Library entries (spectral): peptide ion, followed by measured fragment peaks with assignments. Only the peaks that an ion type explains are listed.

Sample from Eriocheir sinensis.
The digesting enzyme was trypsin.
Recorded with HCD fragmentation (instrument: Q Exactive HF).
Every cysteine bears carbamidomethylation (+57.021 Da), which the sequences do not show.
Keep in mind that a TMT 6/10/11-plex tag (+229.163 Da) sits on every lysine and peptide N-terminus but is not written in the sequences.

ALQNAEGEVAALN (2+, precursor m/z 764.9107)
102.055 = 32 (imm(E))
229.118 = 12 (y2-NH3)
230.170 = 56 (whole tag)
242.150 = 6 (internal VAA)
258.108 = 7 (internal AEG)
286.139 = 10 (internal GEV)
298.103 = 11 (internal EGE-H2O)
300.155 = 10 (y3-NH3)
301.207 = 7 (b1)
316.114 = 12 (internal EGE)
371.192 = 7 (y4-NH3)
414.291 = 14 (b2)
542.349 = 24 (b3)
656.393 = 28 (b4)
727.429 = 41 (b5)
856.472 = 57 (b6)
913.494 = 28 (b7)
1014.540 = 9 (a8)
1042.536 = 100 (b8)
1141.603 = 16 (b9)
1212.640 = 9 (b10)
1283.673 = 5 (b11)
Match probability: 0.99

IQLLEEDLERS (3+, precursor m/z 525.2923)
102.055 = 25 (imm(E))
201.123 = 7 (internal DL-CO)
215.139 = 6 (internal LE-CO)
229.118 = 4 (internal DL)
230.170 = 19 (whole tag)
241.082 = 6 (internal EE-H2O)
243.134 = 8 (internal LE)
245.123 = 5 (y2-NH3)
259.092 = 4 (internal EE)
262.151 = 18 (y2)
315.259 = 7 (a1)
343.254 = 26 (b1)
356.108 = 6 (internal EED-H2O)
374.118 = 3 (internal EED)
391.193 = 20 (y3)
443.318 = 5 (a2)
471.312 = 100 (b2)
504.277 = 33 (y4)
556.402 = 19 (a3)
584.396 = 97 (b3)
619.304 = 27 (y5)
697.480 = 22 (b4)
730.335 = 6 (y6-H2O)
748.346 = 27 (y6)
826.522 = 9 (b5)
859.378 = 12 (y7-H2O)
877.388 = 38 (y7)
990.474 = 4 (y8)
Match probability: 0.99